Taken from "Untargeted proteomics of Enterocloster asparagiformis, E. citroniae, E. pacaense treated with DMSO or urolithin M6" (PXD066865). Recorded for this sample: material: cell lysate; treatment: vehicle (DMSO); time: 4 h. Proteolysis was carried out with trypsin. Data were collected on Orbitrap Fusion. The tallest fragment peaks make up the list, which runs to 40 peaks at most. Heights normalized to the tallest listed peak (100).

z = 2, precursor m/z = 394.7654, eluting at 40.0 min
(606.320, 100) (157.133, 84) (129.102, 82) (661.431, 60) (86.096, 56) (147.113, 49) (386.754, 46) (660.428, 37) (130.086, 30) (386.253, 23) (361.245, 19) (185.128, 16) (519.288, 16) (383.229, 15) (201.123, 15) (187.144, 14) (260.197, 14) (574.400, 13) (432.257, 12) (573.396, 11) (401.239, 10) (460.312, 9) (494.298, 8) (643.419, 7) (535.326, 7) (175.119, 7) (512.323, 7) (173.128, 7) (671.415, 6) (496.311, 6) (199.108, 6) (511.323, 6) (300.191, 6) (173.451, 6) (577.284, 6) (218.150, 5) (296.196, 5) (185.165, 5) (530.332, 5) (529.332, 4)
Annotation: 147.11 -> y1; 260.20 -> y2; 361.25 -> y3; 460.31 -> y4; 573.40 -> y5; 660.43 -> y6; 529.33 -> b5; 129.10 -> y1-H2O; 130.09 -> y1-NH3; 199.11 -> b2-NH3; 511.32 -> b5-H2O; 386.25 -> precursor-NH3 2+; 300.19 -> int SLV; 401.24 -> int SLVT; 86.10 -> imm(L/I)
Match: KSLVTIK, secure
Modifications: none; Theoretical neutral mass: 787.5167 Da; Precursor neutral mass: 787.516 Da; Order not shown by the fragments: none